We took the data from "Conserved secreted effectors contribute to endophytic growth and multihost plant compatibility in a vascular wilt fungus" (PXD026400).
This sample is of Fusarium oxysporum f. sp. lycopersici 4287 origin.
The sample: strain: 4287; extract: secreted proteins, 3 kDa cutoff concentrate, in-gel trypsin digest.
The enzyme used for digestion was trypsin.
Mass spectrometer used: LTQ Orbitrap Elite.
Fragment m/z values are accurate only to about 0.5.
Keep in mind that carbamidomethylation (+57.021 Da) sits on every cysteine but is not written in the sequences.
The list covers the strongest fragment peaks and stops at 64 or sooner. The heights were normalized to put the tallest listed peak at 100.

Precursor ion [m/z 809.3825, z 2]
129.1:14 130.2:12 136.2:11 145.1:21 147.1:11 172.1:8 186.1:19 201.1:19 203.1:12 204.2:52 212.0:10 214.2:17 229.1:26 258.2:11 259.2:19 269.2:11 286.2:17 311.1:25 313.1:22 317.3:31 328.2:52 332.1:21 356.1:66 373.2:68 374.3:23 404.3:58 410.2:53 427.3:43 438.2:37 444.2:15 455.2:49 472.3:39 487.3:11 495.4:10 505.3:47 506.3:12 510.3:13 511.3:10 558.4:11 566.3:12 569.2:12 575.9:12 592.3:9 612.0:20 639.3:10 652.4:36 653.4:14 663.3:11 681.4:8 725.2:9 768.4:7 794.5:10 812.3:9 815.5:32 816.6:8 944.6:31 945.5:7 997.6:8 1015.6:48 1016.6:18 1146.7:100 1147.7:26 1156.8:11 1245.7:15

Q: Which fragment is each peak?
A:
| m/z | ion |
|---|---|
| 1146.7 | y10 |
| 373.2 | b4 |
| 356.1 | b4-NH3 |
| 404.3 | y4 |
| 204.2 | y2 |
| 455.2 | b5-NH3 |
| 1015.6 | y9 |
| 505.3 | y5 |
| 472.3 | b5 |
| 652.4 | y6 |
| 815.5 | y7 |
| 317.3 | y3 |
| 944.6 | y8 |
| 1147.7 | y10 isotope |
| 374.3 | b4 isotope |
| 145.1 | b2 |
| 259.2 | b3 |
| 186.1 | y2-H2O |
| 1016.6 | y9 isotope |
| 1245.7 | y11 |
| 444.2 | a5 |
| 129.1 | y1-H2O |
| 653.4 | y6 isotope |
| 506.3 | y5 isotope |
| 147.1 | y1 |
| 487.3 | y5-H2O |
| 136.2 | immonium Y |
| 816.6 | y7 isotope |
| 997.6 | y9-H2O |
| 945.5 | y8 isotope |

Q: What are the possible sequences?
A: SGNNVMAEYFTSLGK (0.99)

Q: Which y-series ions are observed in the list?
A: y1, y2, y3, y4, y5, y6, y7, y8, y9, y10 and y11.

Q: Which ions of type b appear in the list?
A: b2, b3, b4 and b5.

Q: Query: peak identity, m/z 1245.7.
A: m/z 1245.7 is assigned as y11, that is, the last 11 residues (VMAEYFTSLGK), charge 1+.